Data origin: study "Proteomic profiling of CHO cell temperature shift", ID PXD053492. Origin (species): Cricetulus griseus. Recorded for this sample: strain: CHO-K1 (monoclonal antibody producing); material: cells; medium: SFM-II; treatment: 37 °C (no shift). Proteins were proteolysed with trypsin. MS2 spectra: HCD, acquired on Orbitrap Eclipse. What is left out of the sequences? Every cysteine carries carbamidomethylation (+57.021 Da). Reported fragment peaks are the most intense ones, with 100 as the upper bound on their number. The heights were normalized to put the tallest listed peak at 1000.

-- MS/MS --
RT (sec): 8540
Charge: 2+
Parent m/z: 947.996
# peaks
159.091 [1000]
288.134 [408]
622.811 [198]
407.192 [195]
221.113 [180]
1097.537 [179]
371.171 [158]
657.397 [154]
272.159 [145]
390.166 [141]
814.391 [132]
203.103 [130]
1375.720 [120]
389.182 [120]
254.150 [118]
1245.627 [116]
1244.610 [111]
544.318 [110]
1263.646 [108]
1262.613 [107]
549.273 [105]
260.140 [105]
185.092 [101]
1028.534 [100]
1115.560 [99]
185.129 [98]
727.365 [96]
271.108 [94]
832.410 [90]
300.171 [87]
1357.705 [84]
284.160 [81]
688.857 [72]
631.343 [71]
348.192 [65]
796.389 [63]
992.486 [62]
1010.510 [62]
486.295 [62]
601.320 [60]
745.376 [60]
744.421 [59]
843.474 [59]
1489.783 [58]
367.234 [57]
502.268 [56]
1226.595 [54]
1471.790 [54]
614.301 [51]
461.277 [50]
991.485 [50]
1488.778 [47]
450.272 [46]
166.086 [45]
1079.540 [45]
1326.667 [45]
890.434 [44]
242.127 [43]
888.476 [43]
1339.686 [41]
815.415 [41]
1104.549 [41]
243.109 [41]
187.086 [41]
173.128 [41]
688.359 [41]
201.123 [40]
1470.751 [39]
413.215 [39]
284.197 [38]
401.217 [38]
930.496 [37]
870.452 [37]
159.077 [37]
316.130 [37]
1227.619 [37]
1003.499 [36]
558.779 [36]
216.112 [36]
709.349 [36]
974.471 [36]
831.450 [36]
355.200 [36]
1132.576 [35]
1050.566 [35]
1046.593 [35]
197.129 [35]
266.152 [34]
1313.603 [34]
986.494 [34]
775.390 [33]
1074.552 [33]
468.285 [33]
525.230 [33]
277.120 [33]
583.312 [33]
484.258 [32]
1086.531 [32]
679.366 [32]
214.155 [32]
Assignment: LASLTDGSSPVSFLIWTT
Certainty: 0.99
Modified residues: none
Chemical formula: C87H135N19O28
Monoisotopic mass: 1893.9724 Da
Explained intensity: 62%
Backbone bonds with an ion: 12 of 17
Specificity: one end was not made by the enzyme
Assigned peaks:
ion	m/z
y2	221.113
y3	407.192
b2	185.129
b3	272.159
b5	486.295
b6	601.320
b8	745.376
b9	832.410
b11	1028.534
b12	1115.560
b13	1262.613
b14	1375.720
b15	1488.778
y2-H2O	203.103
y3-H2O	389.182
y4-H2O	502.268
b3-H2O	254.150
b4-H2O	367.234
b5-H2O	468.285
b6-H2O	583.312
b8-H2O	727.365
b9-H2O	814.391
b11-H2O	1010.510
b12-H2O	1097.537
b13-H2O	1244.610
b14-H2O	1357.705
int. AS	159.077
int. SL-CO	173.128
int. SP	185.092
int. PV	197.129
int. SL	201.123
int. WT-CO	260.140
int. SPV-H2O	266.152
int. SPV	284.160
int. WT	288.134
int. IW	300.171
int. SFL	348.192
int. IWT	401.217
int. SFLI	461.277
int. PVSFL	544.318
int. PVSFLI	657.397
imm. W	159.091
b15 isotope	1489.783